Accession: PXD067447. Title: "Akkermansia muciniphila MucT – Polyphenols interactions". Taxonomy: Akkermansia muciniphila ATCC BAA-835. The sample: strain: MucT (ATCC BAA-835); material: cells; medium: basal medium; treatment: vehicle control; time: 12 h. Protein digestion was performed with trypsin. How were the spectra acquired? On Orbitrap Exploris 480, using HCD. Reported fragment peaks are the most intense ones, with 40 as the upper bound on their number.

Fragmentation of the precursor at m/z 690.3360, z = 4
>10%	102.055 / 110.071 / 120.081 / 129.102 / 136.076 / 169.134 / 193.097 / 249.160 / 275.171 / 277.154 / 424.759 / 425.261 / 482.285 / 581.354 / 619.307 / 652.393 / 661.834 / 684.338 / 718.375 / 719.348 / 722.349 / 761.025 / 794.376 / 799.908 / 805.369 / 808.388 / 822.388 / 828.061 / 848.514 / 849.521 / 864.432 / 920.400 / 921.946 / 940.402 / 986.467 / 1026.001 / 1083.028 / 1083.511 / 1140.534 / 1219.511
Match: LYTTDNPNVLRMEYKDDATAGN[Deamidated]GAK
Estimated confidence: fairly confident
Modified residues: deamidation on N22
Formula: C117H184N32O43S
Calculated mass: 2757.2916 Da
Mass error: +8.4 ppm
Matched intensity: 48%
Organism: Akkermansia muciniphila
Ion assignments: imm E (102.055), y1-H2O (129.102), imm Y (136.076), a2 (249.160), y3 (275.171), b2 (277.154), y7 (619.307), y19(3+) (684.338), y20(3+) (722.349), y22(3+) (794.376), b7 (805.369), y23(3+) (828.061), y10 (920.400), y19(2+) (1026.001), y20(2+) (1083.028), y21(2+) (1140.534)